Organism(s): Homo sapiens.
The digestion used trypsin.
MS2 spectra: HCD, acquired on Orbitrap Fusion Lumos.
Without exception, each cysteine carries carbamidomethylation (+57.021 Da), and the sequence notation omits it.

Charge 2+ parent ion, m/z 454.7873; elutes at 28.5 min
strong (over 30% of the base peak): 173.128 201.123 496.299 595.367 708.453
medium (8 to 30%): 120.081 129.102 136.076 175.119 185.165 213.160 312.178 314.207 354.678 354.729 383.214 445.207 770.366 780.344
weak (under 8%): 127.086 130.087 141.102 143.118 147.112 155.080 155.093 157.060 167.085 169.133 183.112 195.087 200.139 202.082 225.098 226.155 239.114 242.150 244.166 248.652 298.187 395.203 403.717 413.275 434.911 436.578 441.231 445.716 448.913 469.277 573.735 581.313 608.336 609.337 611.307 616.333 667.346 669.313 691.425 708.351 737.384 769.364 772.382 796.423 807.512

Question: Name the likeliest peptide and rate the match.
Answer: TVLVIAHR (prob. 99%)

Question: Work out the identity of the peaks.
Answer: {"175.119": "y1 +R", "312.178": "y2 +H", "383.214": "y3 +A", "496.299": "y4 +I", "248.652": "y4++", "595.367": "y5 +V", "298.187": "y5++", "708.453": "y6 +L", "354.729": "y6++", "807.512": "y7 +V", "201.123": "b2 +TV", "314.207": "b3 +L", "413.275": "b4 +V", "691.425": "y6-NH3", "183.112": "b2-H2O", "173.128": "a2", "185.165": "VL-CO internal", "213.160": "VL internal"}

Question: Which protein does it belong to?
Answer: Antigen peptide transporter 2 (TAP2, Q03519), residues 655 to 662; the same sequence is also encoded elsewhere (other genes: 3).

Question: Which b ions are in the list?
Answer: b2, b3 and b4.